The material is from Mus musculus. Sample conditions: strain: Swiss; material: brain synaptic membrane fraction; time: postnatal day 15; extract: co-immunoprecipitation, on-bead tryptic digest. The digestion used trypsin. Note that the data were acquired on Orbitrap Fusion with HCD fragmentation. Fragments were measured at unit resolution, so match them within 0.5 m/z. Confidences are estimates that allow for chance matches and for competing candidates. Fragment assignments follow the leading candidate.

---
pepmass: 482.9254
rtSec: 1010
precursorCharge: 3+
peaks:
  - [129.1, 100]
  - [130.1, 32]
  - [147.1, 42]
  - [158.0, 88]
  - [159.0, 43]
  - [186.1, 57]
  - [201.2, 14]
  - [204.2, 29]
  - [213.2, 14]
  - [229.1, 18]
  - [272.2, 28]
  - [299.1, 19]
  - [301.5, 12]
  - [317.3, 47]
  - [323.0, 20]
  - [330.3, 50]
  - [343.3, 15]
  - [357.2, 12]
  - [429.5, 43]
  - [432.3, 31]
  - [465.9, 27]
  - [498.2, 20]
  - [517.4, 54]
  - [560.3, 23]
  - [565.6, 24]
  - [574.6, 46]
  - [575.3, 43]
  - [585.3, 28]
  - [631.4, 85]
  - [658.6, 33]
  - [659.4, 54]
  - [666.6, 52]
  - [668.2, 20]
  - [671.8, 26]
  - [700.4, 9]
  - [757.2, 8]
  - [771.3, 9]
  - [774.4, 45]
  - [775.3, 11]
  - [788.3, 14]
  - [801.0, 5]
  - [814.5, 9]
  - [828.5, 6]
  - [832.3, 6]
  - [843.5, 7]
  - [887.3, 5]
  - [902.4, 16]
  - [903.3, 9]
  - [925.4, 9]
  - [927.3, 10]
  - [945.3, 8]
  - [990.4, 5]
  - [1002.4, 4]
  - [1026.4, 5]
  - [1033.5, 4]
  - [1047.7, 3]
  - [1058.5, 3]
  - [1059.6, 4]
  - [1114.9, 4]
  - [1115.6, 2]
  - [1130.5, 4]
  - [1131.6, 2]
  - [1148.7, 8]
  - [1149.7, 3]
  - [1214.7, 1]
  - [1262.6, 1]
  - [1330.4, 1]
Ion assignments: y1 (147.1), y2 (204.2), y3 (317.3), y4 (432.3), y5 (560.3), y6 (659.4), y6^2+ (330.3), y7 (774.4), y8 (902.4), y8^3+ (301.5), y9 (1033.5), y9^2+ (517.4), y10 (1148.7), y10^2+ (574.6), y11^2+ (631.4), b2 (186.1), b3 (299.1), b7 (788.3), b10 (1130.5), y1-18 (129.1), a2 (158.0), y7 iso1 (775.3), y8 iso1 (903.3), y10 iso1 (1149.7)
Rank 1: NAIN(+0.98)MKDVKDLGK
Assignment confidence: 99%
Modifications: deamidation on N4
Chemical formula: C61H107N17O21S
Calculated mass: 1445.7548 Da
Mass error: -0.3 ppm
Species: Mus musculus
Neutral mass: 1445.754 Da
Order taken from the database: N1-A2